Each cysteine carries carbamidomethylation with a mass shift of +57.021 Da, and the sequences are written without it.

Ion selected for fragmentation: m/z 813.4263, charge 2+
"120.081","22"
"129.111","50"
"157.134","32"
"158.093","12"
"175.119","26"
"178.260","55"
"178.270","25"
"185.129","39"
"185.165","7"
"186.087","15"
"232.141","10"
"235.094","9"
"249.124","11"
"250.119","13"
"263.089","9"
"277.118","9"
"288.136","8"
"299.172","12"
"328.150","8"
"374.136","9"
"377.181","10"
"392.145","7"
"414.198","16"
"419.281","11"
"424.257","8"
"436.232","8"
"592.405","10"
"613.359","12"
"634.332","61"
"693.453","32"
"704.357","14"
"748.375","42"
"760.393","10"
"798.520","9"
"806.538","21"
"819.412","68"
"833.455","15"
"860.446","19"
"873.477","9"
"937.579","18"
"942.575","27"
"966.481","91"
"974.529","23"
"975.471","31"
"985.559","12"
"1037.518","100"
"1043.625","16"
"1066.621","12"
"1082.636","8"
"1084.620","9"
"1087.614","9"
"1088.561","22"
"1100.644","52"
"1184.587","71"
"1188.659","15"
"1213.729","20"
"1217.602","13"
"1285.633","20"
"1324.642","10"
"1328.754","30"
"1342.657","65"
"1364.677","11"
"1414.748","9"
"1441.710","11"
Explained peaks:
175.12 → y1
232.14 → y2
436.23 → y4
634.33 → y6
748.38 → y7
819.41 → y8
966.48 → y9
1037.52 → y10
1184.59 → y11
1285.63 → y12
1342.66 → y13
185.13 → b2
158.09 → y1-NH3
1324.64 → y13-H2O
424.26 → b5-H2O
157.13 → a2
186.09 → internal-AN
249.12 → internal-TF
377.18 → internal-GTFA
120.08 → imm(F)
Ranked matches:
#1 ALVGTFAFANPTGFGR [firm]
Calculated mass: 1624.8362 Da
Explained intensity: 49%
Species: Rhizobium etli
Order not fixed by the main ion series: A1-L2, P11-T12, G13-F14

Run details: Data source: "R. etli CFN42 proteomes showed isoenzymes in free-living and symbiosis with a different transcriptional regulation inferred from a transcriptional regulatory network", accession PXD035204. Species sampled: Rhizobium etli CFN 42. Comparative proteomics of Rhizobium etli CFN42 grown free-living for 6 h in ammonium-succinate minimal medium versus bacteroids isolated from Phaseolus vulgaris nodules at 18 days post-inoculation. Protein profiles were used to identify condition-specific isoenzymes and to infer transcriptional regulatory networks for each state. Conditions of this sample: strain: CFN42; material: free-living cells; setting: free-living culture; time: 6 h growth; medium: minimal medium with ammonium chloride and succinate. Digestion enzyme: trypsin. The instrument was LTQ, and the fragmentation method was HCD.